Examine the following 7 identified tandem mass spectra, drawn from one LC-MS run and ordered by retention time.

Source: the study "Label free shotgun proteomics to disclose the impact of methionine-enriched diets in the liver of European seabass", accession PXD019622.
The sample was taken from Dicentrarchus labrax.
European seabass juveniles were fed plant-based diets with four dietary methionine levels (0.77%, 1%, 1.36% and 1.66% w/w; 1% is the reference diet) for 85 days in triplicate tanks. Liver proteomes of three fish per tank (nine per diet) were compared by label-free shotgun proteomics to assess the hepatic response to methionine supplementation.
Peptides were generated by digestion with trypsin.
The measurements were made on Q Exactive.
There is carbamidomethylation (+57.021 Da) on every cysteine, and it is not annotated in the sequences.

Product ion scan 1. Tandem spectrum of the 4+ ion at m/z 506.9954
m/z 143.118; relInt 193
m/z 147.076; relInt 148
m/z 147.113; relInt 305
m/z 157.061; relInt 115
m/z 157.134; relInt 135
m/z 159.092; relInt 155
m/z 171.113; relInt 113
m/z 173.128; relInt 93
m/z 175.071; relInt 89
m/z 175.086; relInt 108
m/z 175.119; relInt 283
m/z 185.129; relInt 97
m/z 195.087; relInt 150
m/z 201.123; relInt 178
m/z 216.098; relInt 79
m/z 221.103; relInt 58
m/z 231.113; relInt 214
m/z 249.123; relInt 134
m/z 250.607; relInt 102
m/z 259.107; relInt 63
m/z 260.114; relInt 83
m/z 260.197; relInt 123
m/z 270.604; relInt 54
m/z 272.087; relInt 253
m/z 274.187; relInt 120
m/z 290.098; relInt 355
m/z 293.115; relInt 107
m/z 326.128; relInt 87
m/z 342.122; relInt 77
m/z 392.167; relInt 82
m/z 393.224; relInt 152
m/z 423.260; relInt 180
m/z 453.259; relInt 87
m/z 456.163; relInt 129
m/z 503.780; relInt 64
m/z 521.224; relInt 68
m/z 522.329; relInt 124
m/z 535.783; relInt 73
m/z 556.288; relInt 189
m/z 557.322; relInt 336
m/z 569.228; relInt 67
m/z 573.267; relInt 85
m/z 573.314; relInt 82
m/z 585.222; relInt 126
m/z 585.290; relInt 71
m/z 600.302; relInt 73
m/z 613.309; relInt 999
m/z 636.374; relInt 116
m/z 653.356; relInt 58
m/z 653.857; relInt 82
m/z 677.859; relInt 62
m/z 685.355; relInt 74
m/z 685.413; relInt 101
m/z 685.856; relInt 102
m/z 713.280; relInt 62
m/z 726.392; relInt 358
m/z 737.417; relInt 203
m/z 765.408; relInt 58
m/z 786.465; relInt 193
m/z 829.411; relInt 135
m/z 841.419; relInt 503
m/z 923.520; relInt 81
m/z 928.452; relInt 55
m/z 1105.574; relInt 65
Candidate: HGM(ox)WGAGLEM(ox)HTKPWVR (confidence 99%)
Annotation: 159.092 (Imm-W); 175.119 (y1+); 195.087 (b2+); 274.187 (y2+); 293.115 (b5++); 342.122 (b3+); 453.259 (y7-H2O++); 503.780 (y8-CH4SO++); 521.224 (b5-CH4SO+); 535.783 (y8++); 557.322 (y4+); 585.222 (b5+); 600.302 (y9++); 653.356 (y11-CH4SO++); 653.857 (y11-CH4SO++ iso1); 685.355 (y11++); 685.413 (y5+); 685.856 (y11++ iso1); 713.280 (b7+); 786.465 (y6+); 923.520 (y7+)

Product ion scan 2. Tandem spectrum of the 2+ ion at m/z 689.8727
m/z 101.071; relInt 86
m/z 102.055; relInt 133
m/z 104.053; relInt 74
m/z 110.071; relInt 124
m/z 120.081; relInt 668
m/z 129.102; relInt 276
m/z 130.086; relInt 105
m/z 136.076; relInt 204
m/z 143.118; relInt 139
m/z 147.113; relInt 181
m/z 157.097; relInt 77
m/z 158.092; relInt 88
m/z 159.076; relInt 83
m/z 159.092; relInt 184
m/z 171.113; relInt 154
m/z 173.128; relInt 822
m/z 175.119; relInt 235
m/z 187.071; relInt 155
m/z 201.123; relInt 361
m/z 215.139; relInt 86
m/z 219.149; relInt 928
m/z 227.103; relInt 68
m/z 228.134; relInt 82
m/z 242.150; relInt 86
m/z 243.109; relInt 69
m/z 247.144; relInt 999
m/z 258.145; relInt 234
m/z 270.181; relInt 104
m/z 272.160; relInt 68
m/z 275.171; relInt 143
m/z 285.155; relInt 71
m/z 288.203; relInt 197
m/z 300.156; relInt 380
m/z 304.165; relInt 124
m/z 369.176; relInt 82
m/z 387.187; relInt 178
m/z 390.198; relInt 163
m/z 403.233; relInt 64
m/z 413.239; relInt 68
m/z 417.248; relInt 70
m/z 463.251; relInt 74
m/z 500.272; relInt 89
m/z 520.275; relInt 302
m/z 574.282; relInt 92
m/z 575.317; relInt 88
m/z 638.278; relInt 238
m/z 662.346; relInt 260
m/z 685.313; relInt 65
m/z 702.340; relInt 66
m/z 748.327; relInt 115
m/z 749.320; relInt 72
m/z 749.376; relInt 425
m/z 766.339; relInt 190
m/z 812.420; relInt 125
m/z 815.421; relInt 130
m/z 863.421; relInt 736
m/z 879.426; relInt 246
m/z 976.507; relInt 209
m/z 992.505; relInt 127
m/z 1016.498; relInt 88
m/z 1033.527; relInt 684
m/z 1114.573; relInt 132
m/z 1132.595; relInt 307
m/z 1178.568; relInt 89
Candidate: VFVGLNSSGTELR (confidence 99%)
Annotation: 102.055 (Imm-E); 120.081 (Imm-F); 129.102 (internal VG-CO); 143.118 (internal GL-CO); 157.097 (internal VG); 158.092 (y1-NH3+); 159.076 (internal GT); 171.113 (internal GL); 175.119 (y1+); 219.149 (a2+); 228.134 (internal LN); 247.144 (b2+); 270.181 (internal VGL); 285.155 (internal GLN); 288.203 (y2+); 304.165 (internal FVG); 403.233 (b4+); 417.248 (y3+); 575.317 (y5+); 662.346 (y6+); 749.376 (y7+); 863.421 (y8+); 976.507 (y9+); 1016.498 (y10-NH3+); 1033.527 (y10+); 1132.595 (y11+)

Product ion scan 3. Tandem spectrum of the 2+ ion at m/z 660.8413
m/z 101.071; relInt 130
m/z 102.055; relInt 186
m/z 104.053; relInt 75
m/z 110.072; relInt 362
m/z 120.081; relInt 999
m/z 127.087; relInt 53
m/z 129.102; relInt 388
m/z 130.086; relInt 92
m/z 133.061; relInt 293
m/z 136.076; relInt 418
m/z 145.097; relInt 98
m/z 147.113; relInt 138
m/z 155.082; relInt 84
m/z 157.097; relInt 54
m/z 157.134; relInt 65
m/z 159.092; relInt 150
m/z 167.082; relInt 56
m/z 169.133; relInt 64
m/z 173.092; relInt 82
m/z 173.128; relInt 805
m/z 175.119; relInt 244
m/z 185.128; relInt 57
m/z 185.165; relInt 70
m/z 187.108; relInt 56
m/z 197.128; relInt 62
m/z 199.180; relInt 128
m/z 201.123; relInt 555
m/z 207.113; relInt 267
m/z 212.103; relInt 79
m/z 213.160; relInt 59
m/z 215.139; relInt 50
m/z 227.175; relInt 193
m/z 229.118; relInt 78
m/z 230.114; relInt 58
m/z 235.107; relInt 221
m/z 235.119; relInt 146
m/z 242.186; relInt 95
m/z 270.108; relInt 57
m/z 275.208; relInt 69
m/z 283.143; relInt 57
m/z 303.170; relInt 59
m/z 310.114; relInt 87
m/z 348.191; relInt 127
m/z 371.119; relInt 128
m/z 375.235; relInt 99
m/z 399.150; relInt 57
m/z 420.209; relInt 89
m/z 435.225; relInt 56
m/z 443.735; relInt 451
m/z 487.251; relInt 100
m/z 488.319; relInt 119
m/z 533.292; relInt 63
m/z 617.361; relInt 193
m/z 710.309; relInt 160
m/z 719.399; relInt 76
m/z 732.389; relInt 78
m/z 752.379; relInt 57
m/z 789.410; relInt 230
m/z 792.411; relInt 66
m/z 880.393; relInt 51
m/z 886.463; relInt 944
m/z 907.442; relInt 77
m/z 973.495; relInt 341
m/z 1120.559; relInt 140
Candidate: SLFSPGDEITVR (confidence 99%)
Annotation: 102.055 (Imm-E); 120.081 (Imm-F); 127.087 (internal PG-CO); 155.082 (internal PG); 173.128 (a2+); 175.119 (y1+); 197.128 (internal IT-H2O); 201.123 (b2+); 207.113 (internal FS-CO); 215.139 (internal IT); 235.107 (internal FS); 270.108 (internal PGD); 348.191 (b3+); 375.235 (y3+); 399.150 (internal PGDE); 435.225 (b4+); 443.735 (y8++); 487.251 (y9++); 488.319 (y4+); 617.361 (y5+); 732.389 (y6+); 789.410 (y7+); 886.463 (y8+); 973.495 (y9+); 1120.559 (y10+)

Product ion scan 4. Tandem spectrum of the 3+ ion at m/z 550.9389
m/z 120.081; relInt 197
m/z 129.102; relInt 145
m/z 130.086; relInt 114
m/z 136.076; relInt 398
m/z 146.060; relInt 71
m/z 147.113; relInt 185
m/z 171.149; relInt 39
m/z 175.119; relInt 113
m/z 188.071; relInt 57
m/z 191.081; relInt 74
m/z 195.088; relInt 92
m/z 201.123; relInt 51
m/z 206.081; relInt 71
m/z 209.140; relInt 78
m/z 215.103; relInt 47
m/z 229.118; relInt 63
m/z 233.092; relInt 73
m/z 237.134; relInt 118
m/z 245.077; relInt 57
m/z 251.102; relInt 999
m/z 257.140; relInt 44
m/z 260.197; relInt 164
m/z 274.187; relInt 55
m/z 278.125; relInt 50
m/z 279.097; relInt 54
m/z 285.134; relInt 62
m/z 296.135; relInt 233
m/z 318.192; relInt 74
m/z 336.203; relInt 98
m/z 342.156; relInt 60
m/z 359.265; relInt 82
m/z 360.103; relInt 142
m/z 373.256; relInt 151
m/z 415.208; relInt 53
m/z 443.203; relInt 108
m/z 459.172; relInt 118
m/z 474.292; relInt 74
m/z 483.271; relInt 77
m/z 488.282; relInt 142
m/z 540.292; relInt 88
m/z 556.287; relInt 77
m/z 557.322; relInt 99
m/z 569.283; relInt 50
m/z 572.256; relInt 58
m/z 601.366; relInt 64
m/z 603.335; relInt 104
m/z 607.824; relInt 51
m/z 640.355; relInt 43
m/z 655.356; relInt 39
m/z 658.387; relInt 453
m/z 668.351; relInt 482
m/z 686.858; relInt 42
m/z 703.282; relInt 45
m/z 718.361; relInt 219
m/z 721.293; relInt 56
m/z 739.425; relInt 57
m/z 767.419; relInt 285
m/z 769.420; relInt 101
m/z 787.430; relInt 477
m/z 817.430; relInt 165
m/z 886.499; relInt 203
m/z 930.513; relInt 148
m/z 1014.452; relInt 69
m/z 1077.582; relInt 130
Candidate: DYTGHFLVDEDVLK (confidence 99%)
Annotation: 120.081 (Imm-F); 129.102 (y1-H2O+); 130.086 (y1-NH3+); 136.076 (Imm-Y); 147.113 (y1+); 251.102 (a2+); 260.197 (y2+); 278.125 (internal TGH-H2O); 279.097 (b2+); 296.135 (internal TGH); 342.156 (internal GHF); 359.265 (y3+); 360.103 (internal DED); 443.203 (internal TGHF); 459.172 (internal VDED); 474.292 (y4+); 603.335 (y5+); 607.824 (y10++); 686.858 (y12++); 703.282 (b6-H2O+); 718.361 (y6+); 721.293 (b6+); 817.430 (y7+); 930.513 (y8+); 1077.582 (y9+)
Likely also present: HVVFGQVVEGLDVVR, charge 3, m/z 551.64; its peaks: 175.119 (y1+); 237.134 (b2+); 274.187 (y2+); 336.203 (b3+); 373.256 (y3+); 483.271 (b4+); 488.282 (y4+); 540.292 (b5+); 601.366 (y5+); 658.387 (y6+); 668.351 (b6+); 767.419 (b7+); 787.430 (y7+); 886.499 (y8+)

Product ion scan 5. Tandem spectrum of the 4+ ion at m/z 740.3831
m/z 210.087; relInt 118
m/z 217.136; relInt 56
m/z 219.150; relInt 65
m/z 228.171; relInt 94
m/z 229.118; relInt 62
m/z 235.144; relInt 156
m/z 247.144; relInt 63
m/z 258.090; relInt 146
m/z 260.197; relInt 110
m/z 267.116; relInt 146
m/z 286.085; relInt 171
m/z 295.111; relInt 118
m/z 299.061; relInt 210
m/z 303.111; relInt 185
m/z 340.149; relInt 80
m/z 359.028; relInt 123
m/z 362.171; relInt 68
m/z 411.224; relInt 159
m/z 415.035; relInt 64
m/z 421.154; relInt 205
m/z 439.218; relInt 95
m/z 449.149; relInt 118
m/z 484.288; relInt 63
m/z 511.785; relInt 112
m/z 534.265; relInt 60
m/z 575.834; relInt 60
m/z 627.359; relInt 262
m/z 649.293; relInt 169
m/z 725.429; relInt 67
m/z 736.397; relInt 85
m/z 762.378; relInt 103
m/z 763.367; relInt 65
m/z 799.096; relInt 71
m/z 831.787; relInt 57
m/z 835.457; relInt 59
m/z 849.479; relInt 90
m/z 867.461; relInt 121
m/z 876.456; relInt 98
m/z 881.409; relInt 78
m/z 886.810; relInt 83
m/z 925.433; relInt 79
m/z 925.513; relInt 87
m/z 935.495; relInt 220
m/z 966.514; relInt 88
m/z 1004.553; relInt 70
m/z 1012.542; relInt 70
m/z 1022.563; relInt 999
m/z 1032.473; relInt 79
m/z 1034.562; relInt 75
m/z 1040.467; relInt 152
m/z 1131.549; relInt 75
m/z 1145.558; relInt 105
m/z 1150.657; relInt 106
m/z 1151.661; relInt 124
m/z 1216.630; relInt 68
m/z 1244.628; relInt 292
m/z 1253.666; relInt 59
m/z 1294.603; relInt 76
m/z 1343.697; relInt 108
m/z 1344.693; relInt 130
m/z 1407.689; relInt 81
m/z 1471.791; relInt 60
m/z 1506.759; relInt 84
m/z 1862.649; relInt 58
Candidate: GNMYVFDIVDRDGNLVKPAEIQSHLK (confidence 90%)
Annotation: 260.197 (y2+); 286.085 (b3-NH3+); 303.111 (b3+); 362.171 (internal VFD); 411.224 (internal PAEI); 449.149 (b4-NH3+); 484.288 (y4+); 511.785 (y9++); 575.834 (y10++); 725.429 (y6+); 831.787 (y22+++); 925.513 (y8+); 1004.553 (y9-H2O+); 1022.563 (y9+); 1150.657 (y10+); 1151.661 (y10+ iso1)

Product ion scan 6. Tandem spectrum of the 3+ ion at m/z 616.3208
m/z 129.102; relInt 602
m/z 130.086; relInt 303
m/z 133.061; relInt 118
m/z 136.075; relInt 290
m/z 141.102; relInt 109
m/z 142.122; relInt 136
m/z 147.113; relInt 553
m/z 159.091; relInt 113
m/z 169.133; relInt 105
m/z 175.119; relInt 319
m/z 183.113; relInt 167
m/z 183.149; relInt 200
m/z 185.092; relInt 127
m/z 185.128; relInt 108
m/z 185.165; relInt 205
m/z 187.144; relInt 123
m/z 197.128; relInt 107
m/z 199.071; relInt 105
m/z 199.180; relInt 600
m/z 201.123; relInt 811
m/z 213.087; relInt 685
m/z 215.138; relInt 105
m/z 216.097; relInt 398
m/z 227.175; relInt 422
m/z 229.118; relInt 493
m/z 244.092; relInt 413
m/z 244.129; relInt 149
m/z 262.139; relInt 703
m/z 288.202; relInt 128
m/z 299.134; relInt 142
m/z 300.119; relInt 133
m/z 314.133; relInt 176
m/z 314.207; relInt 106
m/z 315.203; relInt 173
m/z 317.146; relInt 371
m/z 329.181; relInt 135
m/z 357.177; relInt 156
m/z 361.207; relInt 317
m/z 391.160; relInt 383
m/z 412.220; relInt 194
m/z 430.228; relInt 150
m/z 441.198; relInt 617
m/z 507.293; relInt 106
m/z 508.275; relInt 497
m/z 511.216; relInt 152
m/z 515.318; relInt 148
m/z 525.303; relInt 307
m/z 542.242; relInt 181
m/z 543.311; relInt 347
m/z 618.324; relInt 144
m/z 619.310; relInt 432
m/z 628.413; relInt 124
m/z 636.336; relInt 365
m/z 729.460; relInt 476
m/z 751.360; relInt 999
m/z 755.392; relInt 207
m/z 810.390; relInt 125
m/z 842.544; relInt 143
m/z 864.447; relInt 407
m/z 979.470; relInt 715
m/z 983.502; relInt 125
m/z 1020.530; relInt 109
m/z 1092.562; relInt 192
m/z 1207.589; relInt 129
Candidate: LLSQTPDIDLDQFVDK (confidence 99%)
Annotation: 129.102 (y1-H2O+); 130.086 (y1-NH3+); 147.113 (y1+); 183.113 (internal LS-H2O); 185.092 (internal PD-CO); 199.180 (a2+); 201.123 (internal LS); 213.087 (internal PD); 216.097 (internal SQ); 227.175 (b2+); 229.118 (internal DI); 244.092 (internal DQ); 244.129 (y2-H2O+); 262.139 (y2+); 299.134 (internal SQT-H2O); 314.133 (internal TPD); 314.207 (b3+); 317.146 (internal SQT); 329.181 (internal LSQ); 357.177 (internal LDQ); 361.207 (y3+); 391.160 (internal DQF); 430.228 (internal LSQT); 441.198 (internal PDID); 508.275 (y4+); 515.318 (a5+); 525.303 (b5-H2O+); 543.311 (b5+); 618.324 (y5-H2O+); 619.310 (y5-NH3+); 636.336 (y5+); 751.360 (y6+); 755.392 (b7+); 864.447 (y7+); 979.470 (y8+); 983.502 (b9+); 1092.562 (y9+); 1207.589 (y10+)

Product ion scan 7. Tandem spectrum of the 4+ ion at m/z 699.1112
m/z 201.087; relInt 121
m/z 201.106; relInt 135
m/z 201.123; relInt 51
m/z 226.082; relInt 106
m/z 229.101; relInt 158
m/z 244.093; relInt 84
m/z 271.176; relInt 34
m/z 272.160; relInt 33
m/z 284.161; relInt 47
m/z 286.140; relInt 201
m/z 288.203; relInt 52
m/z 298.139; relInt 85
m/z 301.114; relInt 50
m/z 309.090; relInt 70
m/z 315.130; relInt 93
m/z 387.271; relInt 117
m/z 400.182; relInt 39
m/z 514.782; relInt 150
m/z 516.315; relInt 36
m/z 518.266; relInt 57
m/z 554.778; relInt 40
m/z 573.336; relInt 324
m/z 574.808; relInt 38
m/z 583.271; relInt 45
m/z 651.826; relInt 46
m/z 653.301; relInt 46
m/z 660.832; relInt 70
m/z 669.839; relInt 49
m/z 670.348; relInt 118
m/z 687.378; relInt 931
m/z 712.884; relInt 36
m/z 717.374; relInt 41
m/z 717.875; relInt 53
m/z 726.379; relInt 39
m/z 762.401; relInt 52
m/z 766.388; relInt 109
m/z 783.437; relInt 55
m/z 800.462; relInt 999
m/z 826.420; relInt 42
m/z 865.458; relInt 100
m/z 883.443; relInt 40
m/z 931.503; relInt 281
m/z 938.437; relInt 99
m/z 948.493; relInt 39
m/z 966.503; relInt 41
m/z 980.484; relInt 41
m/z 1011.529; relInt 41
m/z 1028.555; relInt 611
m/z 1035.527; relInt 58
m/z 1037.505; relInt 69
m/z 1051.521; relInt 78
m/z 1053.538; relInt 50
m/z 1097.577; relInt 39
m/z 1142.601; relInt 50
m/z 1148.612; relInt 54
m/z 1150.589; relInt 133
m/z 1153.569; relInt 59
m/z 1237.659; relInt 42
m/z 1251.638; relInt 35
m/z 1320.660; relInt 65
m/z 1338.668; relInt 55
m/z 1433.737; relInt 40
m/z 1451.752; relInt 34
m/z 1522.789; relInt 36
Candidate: LGDPAEFAHLVTSLAENPMINGEVIR (confidence 99%)
Annotation: 201.087 (internal AE); 201.106 (internal PM-CO); 201.123 (internal VT); 226.082 (internal EN-H2O); 229.101 (internal PM); 244.093 (internal EN); 271.176 (y2-NH3+); 272.160 (internal SLA); 286.140 (b3+); 288.203 (y2+); 298.139 (internal PAE); 301.114 (internal NGE); 315.130 (internal AEN); 387.271 (y3+); 400.182 (internal NGEV); 514.782 (y9++); 516.315 (y4+); 573.336 (y5+); 583.271 (b6+); 653.301 (internal PAEFAH); 660.832 (b13-H2O++); 669.839 (b13++); 670.348 (y6-NH3+); 687.378 (y6+); 717.374 (b14-H2O++); 717.875 (b14-H2O++ iso1); 726.379 (b14++); 783.437 (y7-NH3+); 800.462 (y7+); 826.420 (b16++); 883.443 (b17++); 931.503 (y8+); 938.437 (b9+); 1011.529 (y9-NH3+); 1028.555 (y9+); 1051.521 (b10+); 1097.577 (y20-NH3++); 1142.601 (y10+); 1150.589 (b11+); 1251.638 (b12+); 1320.660 (b13-H2O+); 1338.668 (b13+); 1433.737 (b14-H2O+); 1451.752 (b14+); 1522.789 (b15+)